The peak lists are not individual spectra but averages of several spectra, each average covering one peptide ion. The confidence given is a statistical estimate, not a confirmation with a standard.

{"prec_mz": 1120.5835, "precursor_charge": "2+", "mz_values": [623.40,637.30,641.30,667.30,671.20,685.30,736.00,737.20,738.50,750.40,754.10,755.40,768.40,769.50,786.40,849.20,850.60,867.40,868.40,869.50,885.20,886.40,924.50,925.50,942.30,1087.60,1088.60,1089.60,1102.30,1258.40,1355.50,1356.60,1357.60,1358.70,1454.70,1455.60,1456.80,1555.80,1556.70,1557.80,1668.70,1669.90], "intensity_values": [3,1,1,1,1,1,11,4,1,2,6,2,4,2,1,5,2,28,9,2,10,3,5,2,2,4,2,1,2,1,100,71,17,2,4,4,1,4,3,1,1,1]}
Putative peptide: VEETLLTVPGNYPAYYAAIR
Match confidence: highly likely
Mods: none
Monoisotopic mass: 2239.1525 Da
Share of listed intensity explained: 74%
Protein match: Uncharacterized oxidoreductase YdgJ (ydgJ, P77376)
Protein positions: 288-307
What each peak is: 924.50 -> y8, 1087.60 -> y9, 1355.50 -> y12, 1454.70 -> y13, 1555.80 -> y14, 786.40 -> b7, 768.40 -> b7-18, 867.40 -> b8-18, 769.50 -> b7-18 isotope, 868.40 -> b8-18 isotope, 925.50 -> y8 isotope, 1088.60 -> y9 isotope, 1356.60 -> y12 isotope, 1455.60 -> y13 isotope, 1556.70 -> y14 isotope

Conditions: The sample was prepared from Escherichia coli. The technique used to fragment the peptides was CID. MS2 resolution: low (0.5 m/z tolerance).